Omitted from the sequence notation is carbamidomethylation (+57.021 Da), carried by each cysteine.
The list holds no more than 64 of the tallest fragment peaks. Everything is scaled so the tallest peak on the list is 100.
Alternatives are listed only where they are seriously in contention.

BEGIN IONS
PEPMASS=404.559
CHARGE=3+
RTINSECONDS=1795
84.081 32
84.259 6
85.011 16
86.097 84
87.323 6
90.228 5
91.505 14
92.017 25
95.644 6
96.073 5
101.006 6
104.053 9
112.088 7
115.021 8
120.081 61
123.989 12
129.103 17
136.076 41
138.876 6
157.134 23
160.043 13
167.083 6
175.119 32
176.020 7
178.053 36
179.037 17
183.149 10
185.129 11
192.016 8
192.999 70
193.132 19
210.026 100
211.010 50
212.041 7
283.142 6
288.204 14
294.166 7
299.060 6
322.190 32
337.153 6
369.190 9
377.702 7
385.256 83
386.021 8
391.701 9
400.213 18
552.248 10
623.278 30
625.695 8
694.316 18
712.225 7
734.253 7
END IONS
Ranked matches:
1) KKEMYFPIR (0.75)
Precursor neutral mass: 1210.655 Da
Fragment annotation: 84.081 -> Imm-K-NH3, 86.097 -> Imm-L/I, 104.053 -> Imm-M, 112.088 -> Imm-R-NH3, 120.081 -> Imm-F, 129.103 -> b2^2, 136.076 -> Imm-Y, 175.119 -> y1, 193.132 -> y3^2, 288.204 -> y2, 385.256 -> y3, 552.248 -> internal-KEMY

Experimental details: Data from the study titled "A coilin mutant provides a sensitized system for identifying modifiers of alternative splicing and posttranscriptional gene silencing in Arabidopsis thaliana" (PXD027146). Sample species: Arabidopsis thaliana. The digest was prepared with trypsin. Recorded with HCD fragmentation (instrument: Q Exactive).